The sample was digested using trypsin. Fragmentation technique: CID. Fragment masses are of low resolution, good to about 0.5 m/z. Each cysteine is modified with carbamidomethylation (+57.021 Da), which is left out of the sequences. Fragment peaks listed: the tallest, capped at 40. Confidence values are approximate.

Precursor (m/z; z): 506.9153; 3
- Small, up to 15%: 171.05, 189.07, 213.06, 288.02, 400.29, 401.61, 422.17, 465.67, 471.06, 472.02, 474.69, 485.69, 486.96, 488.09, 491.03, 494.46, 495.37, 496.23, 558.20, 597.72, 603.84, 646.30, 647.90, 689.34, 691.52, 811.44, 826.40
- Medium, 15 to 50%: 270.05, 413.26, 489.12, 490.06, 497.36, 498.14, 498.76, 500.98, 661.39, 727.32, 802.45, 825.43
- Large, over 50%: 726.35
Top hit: HSLGYWEDEKVR - 90%
Modified residues: none; Calculated monoisotopic mass: 1517.7263 Da; Error: -1.5 ppm; Backbone bonds with an ion: 4 of 11; Precursor neutral mass: 1517.724 Da; Residues the ladder does not order: L3-Y5, W6-E7, D8-R12
Identified fragments: 646.30 -> y5; 647.90 -> y10^2; 691.52 -> y11^2 +S; 558.20 -> b5; 726.35 -> b6-H2O; 485.69 -> b8-H2O^2; 500.98 -> prec-H2O^3; 727.32 -> b6-H2O M+1